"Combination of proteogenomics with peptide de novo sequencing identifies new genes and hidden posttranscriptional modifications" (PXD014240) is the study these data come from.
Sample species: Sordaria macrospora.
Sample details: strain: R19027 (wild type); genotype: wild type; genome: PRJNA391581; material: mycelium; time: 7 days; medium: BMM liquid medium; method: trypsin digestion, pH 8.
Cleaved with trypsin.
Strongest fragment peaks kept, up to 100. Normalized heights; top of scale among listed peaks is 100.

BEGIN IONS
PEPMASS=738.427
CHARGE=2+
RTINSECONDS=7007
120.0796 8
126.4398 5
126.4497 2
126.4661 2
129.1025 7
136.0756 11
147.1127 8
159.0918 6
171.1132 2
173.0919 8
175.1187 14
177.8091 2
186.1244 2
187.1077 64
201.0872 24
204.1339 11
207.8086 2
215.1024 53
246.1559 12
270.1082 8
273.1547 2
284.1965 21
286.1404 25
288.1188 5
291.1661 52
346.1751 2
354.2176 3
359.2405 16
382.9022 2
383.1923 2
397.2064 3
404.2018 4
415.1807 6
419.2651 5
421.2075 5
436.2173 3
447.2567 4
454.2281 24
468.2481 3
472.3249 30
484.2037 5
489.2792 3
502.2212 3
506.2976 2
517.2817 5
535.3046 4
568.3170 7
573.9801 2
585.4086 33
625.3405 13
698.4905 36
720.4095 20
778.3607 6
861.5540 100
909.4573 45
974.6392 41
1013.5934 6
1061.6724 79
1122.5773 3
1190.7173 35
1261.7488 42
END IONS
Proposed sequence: DVAESLYLLLLAR (prob. 0.99)
Calculated mass: 1474.8395 Da
Share of listed intensity explained: 68%
Backbone bonds with an ion: 11 of 12
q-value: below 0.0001
Explained peaks:
mz,ion
136.0756,Imm-Y
171.1132,internal VA
173.0919,internal AE-CO
175.1187,y1
187.1077,a2
201.0872,internal AE
215.1024,b2
246.1559,y2
270.1082,internal AES-H2O
286.1404,b3
288.1188,internal AES
359.2405,y3
415.1807,b4
472.3249,y4
484.2037,b5-H2O
585.4086,y5
698.4905,y6
778.3607,b7
861.5540,y7
974.6392,y8
1061.6724,y9
1190.7173,y10
1261.7488,y11